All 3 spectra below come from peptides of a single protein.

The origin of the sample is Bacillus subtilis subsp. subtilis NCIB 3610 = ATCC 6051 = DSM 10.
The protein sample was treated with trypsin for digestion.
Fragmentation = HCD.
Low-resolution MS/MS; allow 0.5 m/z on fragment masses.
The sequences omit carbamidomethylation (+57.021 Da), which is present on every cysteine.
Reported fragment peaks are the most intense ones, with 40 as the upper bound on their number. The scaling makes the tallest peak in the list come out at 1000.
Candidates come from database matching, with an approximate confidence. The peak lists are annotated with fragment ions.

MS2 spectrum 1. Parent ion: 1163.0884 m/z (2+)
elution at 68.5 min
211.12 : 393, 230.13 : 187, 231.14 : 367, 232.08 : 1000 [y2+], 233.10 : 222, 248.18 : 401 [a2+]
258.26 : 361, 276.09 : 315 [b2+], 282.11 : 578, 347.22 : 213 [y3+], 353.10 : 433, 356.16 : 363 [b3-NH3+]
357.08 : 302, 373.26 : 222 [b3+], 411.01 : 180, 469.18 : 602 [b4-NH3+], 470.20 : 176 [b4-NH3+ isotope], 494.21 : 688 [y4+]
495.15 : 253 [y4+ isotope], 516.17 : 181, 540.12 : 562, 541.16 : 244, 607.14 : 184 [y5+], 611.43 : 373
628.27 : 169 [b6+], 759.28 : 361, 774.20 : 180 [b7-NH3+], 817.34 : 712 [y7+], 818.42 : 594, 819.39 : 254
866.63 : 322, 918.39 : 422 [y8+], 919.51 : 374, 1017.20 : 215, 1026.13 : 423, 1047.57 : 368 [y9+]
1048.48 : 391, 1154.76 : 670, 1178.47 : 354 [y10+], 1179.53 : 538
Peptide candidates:
  QFPLAAYQDLMETPLIFDGR (firm, 99%)

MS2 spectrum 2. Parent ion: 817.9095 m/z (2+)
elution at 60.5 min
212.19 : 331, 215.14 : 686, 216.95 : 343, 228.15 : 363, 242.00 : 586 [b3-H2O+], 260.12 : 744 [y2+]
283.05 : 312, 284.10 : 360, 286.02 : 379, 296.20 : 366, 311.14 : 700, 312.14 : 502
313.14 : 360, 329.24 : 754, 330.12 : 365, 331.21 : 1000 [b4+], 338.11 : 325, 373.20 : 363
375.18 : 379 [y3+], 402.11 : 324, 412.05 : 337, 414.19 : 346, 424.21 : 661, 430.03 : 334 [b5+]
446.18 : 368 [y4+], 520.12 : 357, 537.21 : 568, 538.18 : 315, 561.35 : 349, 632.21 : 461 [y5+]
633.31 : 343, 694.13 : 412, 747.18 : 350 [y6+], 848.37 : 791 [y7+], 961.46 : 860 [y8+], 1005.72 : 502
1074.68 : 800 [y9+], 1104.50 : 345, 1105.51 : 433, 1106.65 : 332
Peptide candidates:
  GSDAVMILTDWADIK (firm, 99%)

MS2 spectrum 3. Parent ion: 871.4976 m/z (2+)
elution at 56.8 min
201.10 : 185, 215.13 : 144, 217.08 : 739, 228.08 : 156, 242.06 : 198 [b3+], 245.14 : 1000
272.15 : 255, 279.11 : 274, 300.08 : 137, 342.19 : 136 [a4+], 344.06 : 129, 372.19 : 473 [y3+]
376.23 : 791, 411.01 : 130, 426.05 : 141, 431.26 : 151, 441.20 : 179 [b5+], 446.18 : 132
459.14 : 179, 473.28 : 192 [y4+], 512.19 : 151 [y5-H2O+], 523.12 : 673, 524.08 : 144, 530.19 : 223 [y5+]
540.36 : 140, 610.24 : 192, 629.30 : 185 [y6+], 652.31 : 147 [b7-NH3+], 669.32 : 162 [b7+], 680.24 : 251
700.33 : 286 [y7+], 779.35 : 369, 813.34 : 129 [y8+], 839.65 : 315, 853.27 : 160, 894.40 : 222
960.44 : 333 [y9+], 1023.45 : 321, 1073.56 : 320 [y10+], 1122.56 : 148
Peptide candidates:
  GLAQADIIFIAVGTPQK (firm, 99%)

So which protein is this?
UDP-glucose 6-dehydrogenase YwqF (ywqF, P96718).

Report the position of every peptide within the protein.
GLAQADIIFIAVGTPQK (73-89), GSDAVMILTDWADIK (376-390), QFPLAAYQDLMETPLIFDGR (391-410).

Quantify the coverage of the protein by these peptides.
The peptides include 52 of the 440 residues of the protein (12%).